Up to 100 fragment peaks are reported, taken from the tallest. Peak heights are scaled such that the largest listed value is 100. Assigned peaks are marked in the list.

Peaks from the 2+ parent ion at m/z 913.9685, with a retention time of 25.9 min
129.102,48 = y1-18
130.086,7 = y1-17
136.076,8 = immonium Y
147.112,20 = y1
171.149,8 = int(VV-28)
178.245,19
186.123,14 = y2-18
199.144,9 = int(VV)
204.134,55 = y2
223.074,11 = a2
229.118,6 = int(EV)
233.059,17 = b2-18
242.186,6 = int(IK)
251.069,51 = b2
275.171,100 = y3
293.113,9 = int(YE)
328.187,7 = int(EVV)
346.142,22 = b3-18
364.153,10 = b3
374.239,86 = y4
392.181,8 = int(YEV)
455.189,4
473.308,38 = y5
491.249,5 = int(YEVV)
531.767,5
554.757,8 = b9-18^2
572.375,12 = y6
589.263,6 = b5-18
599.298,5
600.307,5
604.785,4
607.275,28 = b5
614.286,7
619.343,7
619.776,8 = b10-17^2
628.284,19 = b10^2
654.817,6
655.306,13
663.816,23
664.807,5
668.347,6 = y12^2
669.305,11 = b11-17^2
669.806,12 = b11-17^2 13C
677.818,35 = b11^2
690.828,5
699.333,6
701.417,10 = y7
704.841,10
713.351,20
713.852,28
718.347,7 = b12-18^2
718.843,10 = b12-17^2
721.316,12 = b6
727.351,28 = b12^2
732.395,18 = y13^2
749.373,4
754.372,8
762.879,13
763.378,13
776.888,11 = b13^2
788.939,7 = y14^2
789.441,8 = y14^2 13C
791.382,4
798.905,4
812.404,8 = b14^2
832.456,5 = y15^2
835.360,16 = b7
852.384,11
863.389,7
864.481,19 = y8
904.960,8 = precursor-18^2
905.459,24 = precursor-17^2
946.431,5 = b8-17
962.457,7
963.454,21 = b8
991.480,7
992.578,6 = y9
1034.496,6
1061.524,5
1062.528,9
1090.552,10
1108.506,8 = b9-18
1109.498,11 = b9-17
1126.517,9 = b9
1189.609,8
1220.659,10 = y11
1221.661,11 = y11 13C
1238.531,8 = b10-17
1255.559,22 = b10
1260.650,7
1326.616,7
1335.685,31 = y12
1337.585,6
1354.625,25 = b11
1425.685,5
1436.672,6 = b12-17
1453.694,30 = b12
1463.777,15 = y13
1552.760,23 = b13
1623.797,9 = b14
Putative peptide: M(diox)SIKDNNKYEVVVAGK
Estimated confidence: 85%
Next best: something unlisted, probability 15%
Modifications: dioxidation on M1
Molecular formula: C78H131N21O27S
Bonds covered: 15 of 15
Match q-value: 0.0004
Neutral mass: 1825.922 Da
Stretches of unproven order: none

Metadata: Species sampled: Prevotella intermedia ATCC 25611 = DSM 20706. Recorded for this sample: strain: ATCC 25611. Digestion of the proteins employed trypsin. Spectra were acquired on Orbitrap Fusion Lumos.